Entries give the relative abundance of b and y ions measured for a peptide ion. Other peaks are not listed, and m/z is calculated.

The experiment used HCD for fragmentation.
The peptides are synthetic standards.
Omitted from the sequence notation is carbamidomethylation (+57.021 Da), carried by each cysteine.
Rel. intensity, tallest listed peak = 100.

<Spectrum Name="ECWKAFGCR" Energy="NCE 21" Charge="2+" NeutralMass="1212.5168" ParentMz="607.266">
<x>175.119 290.081 392.171 462.729 476.160 539.240 542.744 604.255 610.277 675.292 738.372 822.360 924.451 1039.412</x>
<rel>11 43 22 22 16 40 47 4 100 16 40 9 41 4</rel>
<annotation>"y(1)" "b(2)" "y(3)" "y(7)^2" "b(3)" "y(4)" "y(8)^2" "b(4)" "y(5)" "b(5)" "y(6)" "b(6)" "y(7)" "b(8)"</annotation>
</Spectrum>

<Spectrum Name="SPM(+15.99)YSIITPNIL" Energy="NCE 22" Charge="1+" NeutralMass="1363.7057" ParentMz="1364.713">
<x>456.282 495.191 557.329 582.223 670.413 695.307 783.497 808.391 870.529 909.439 1006.491 1033.593 1120.534 1180.628 1233.618</x>
<rel>8 3 15 4 6 19 3 45 3 100 1 2 5 3 39</rel>
<annotation>"y(4)" "b(4)" "y(5)" "b(5)" "y(6)" "b(6)" "y(7)" "b(7)" "y(8)" "b(8)" "b(9)" "y(9)" "b(10)" "y(10)" "b(11)"</annotation>
</Spectrum>

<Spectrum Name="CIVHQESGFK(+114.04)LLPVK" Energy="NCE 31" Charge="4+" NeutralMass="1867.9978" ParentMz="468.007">
<x>147.113 172.121 228.663 246.181 255.628 274.122 319.658 343.234 373.190 384.179 406.274 427.695 434.208 456.206 456.318 471.903 510.249 529.740 532.635 569.402 638.308 650.809 707.351 748.915 767.350 811.540 854.383 911.404 1058.472</x>
<rel>34 2 1 12 1 12 5 100 4 8 2 5 2 7 34 1 7 6 2 28 5 5 3 2 7 2 4 21 11</rel>
<annotation>"y(1)" "y(3)^2" "y(4)^2" "y(2)" "b(4)^2" "b(2)" "b(5)^2" "y(3)" "b(3)" "b(6)^2" "y(6)^2" "b(7)^2" "b(10)^3" "b(8)^2" "y(4)" "b(11)^3" "b(4)" "b(9)^2" "y(13)^3" "y(5)" "b(5)" "b(10)^2" "b(11)^2" "y(12)^2" "b(6)" "y(6)" "b(7)" "b(8)" "b(9)"</annotation>
</Spectrum>

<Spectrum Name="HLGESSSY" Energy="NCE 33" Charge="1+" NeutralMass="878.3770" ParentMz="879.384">
<x>182.081 251.150 269.113 308.172 356.145 437.214 443.177 524.246 611.278 629.241 698.310 742.325</x>
<rel>2 100 5 10 3 28 4 11 9 5 9 6</rel>
<annotation>"y(1)" "b(2)" "y(2)" "b(3)" "y(3)" "b(4)" "y(4)" "b(5)" "b(6)" "y(6)" "b(7)" "y(7)"</annotation>
</Spectrum>

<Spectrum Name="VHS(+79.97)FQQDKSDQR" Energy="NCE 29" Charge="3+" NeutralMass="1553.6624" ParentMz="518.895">
<x>175.119 237.135 303.178 317.169 340.134 374.683 404.133 418.204 438.712 502.741 505.237 576.276 626.753 633.331 659.775 728.304 748.358 807.319 876.417 922.345</x>
<rel>6 58 100 13 4 4 4 4 4 8 40 17 29 13 54 6 13 4 10 6</rel>
<annotation>"y(1)" "b(2)" "y(2)" "y(5)^2" "b(5)^2" "y(6)^2" "b(3)" "y(3)" "y(7)^2" "y(8)^2" "y(4)" "y(9)^2" "b(10)^2" "y(5)" "y(10)^2" "y(11)^2" "y(6)" "b(6)" "y(7)" "b(7)"</annotation>
</Spectrum>

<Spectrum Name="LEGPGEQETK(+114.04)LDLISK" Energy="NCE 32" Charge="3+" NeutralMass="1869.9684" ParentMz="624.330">
<x>147.113 234.145 243.134 300.155 347.229 454.230 460.313 465.785 516.308 575.340 583.272 688.424 709.380 711.331 737.891 786.417 814.928 879.449 930.562 941.421 1031.609 1160.652 1288.711 1417.753 1474.775</x>
<rel>14 58 50 10 17 2 20 4 3 25 4 28 3 3 6 43 100 11 14 8 23 21 13 4 5</rel>
<annotation>"y(1)" "y(2)" "b(2)" "b(3)" "y(3)" "b(5)" "y(4)" "y(7)^2" "y(8)^2" "y(5)" "b(6)" "y(6)" "y(11)^2" "b(7)" "y(12)^2" "y(13)^2" "y(14)^2" "y(15)^2" "y(7)" "b(9)" "y(8)" "y(9)" "y(10)" "y(11)" "y(12)"</annotation>
</Spectrum>

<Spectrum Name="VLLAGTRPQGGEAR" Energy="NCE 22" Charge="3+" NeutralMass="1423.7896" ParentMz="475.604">
<x>213.160 246.156 326.244 397.281 486.254 514.765 550.284 606.826 663.368</x>
<rel>21 2 5 2 2 28 49 100 8</rel>
<annotation>"b(2)" "y(2)" "b(3)" "b(4)" "y(9)^2" "y(10)^2" "y(11)^2" "y(12)^2" "y(13)^2"</annotation>
</Spectrum>

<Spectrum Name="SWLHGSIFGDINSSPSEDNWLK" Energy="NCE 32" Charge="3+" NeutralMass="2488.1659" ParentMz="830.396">
<x>147.113 260.197 274.119 387.203 446.276 464.737 494.740 524.262 538.256 550.762 560.319 581.283 607.304 668.315 675.346 707.841 781.399 804.389 891.421 928.468 985.489 988.473 1075.505 1100.516 1162.537 1213.600 1276.580 1327.643 1501.707</x>
<rel>11 8 14 3 8 2 34 17 3 14 16 11 2 17 9 2 23 11 24 18 7 100 26 80 20 16 14 6 2</rel>
<annotation>"y(1)" "y(2)" "b(2)" "b(3)" "y(3)" "b(8)^2" "y(8)^2" "b(4)" "y(9)^2" "b(10)^2" "y(4)" "b(5)" "b(11)^2" "b(6)" "y(5)" "b(13)^2" "b(7)" "y(6)" "y(7)" "b(8)" "b(9)" "y(8)" "y(9)" "b(10)" "y(10)" "b(11)" "y(11)" "b(12)" "b(14)"</annotation>
</Spectrum>

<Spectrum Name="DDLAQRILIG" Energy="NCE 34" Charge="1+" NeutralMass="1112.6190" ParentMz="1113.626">
<x>231.061 344.145 415.182 543.241 571.393 699.342 699.451 770.488 812.426 883.572 925.510 998.599 1038.594</x>
<rel>1 21 21 7 5 17 3 2 4 100 7 40 11</rel>
<annotation>"b(2)" "b(3)" "b(4)" "b(5)" "y(5)" "b(6)" "y(6)" "y(7)" "b(7)" "y(8)" "b(8)" "y(9)" "b(9)"</annotation>
</Spectrum>

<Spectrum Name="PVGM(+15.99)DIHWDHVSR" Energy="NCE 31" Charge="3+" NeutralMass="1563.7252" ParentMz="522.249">
<x>175.119 197.128 249.643 254.150 262.151 361.219 383.681 400.196 401.185 468.725 498.278 516.212 525.267 534.234 582.781 613.305 629.296 656.299 684.809 734.344 766.355 799.385 936.443 1164.554</x>
<rel>10 22 2 2 5 5 7 8 1 28 29 11 33 2 10 29 2 7 100 59 5 49 20 2</rel>
<annotation>"y(1)" "b(2)" "y(4)^2" "b(3)" "y(2)" "y(3)" "b(7)^2" "y(6)^2" "b(4)" "y(7)^2" "y(4)" "b(5)" "y(8)^2" "b(9)^2" "y(9)^2" "y(5)" "b(6)" "y(10)^2" "y(11)^2" "y(12)^2" "b(7)" "y(6)" "y(7)" "y(9)"</annotation>
</Spectrum>

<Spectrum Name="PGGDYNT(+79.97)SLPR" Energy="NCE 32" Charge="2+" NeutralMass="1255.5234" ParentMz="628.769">
<x>155.081 175.119 212.103 272.172 327.130 385.256 472.288 490.193 604.236 767.345 930.408 1102.456 1159.478</x>
<rel>37 26 30 100 66 19 50 20 19 11 17 15 51</rel>
<annotation>"b(2)" "y(1)" "b(3)" "y(2)" "b(4)" "y(3)" "y(4)" "b(5)" "b(6)" "y(6)" "y(7)" "y(9)" "y(10)"</annotation>
</Spectrum>

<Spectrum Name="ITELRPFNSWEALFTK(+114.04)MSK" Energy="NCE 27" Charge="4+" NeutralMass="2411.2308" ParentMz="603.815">
<x>147.113 215.139 234.145 354.689 365.185 428.223 484.765 520.284 529.785 607.323 613.367 622.825 687.346 708.371 722.865 733.374 767.056 855.439 900.443 968.523 1039.560 1058.563 1444.722</x>
<rel>12 29 9 6 13 24 11 7 5 25 9 9 50 64 41 22 20 100 8 33 30 7 5</rel>
<annotation>"y(1)" "b(2)" "y(2)" "y(5)^2" "y(3)" "y(6)^2" "y(7)^2" "y(8)^2" "b(9)^2" "y(4)" "b(5)" "b(10)^2" "b(11)^2" "y(5)" "b(12)^2" "y(17)^3" "y(18)^3" "y(6)" "y(14)^2" "y(7)" "y(8)" "b(9)" "b(12)"</annotation>
</Spectrum>

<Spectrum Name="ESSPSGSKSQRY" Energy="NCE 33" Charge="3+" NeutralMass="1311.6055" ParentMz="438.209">
<x>217.082 338.182 341.188 384.704 413.214 456.730 466.241 505.257 548.773 553.273 592.289 681.368 768.400 825.421 912.453</x>
<rel>2 5 6 8 26 100 9 75 23 51 3 13 10 24 34</rel>
<annotation>"b(2)" "y(2)" "y(5)^2" "y(6)^2" "y(7)^2" "y(8)^2" "y(3)" "y(9)^2" "y(10)^2" "y(4)" "y(11)^2" "y(5)" "y(6)" "y(7)" "y(8)"</annotation>
</Spectrum>

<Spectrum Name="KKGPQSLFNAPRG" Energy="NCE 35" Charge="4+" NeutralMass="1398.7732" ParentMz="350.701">
<x>129.102 165.100 200.619 232.140 257.197 313.685 329.193 370.227 400.230 443.761 500.782 514.273 539.330 626.362 739.446 886.515</x>
<rel>23 7 2 17 2 2 100 8 16 2 2 9 7 5 5 2</rel>
<annotation>"b(2)^2" "y(3)^2" "y(4)^2" "y(2)" "b(2)" "b(6)^2" "y(3)" "b(7)^2" "y(4)" "b(8)^2" "b(9)^2" "y(5)" "b(5)" "b(6)" "b(7)" "b(8)"</annotation>
</Spectrum>